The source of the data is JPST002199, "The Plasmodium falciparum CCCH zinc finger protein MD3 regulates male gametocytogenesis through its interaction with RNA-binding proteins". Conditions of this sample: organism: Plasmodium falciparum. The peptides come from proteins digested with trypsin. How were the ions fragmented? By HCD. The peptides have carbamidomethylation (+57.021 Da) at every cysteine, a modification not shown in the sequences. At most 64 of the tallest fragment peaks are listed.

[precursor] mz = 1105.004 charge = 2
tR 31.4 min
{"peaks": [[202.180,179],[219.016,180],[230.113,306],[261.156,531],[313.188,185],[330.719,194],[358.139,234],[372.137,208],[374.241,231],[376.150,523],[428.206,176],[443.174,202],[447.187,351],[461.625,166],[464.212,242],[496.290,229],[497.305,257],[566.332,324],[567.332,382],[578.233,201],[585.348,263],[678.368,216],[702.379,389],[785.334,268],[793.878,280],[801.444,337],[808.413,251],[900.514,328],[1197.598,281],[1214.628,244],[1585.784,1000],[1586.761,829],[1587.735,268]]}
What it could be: {"QTYACPCNANEVVDNVINK": "confident"}
PTMs: only the fixed ones | Elemental formula: C91H145N27O33S2 | Intensity explained: 50% | Cleavages seen: 9 of 18 | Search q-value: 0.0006 | Order not fixed by the main ion series: Q1-T2, Y3-A4, P6-N8, A9-E11, D14-V16, N18-K19
Peak labels: y2 261.156, y3 374.241, y6 702.379, y7 801.444, y8 900.514, y11 1214.628, y14 1585.784, b2 230.113, b4 464.212, y11-NH3 1197.598, b3-NH3 376.150, b4-NH3 447.187, internal-PCN 372.137, internal-PCNA 443.174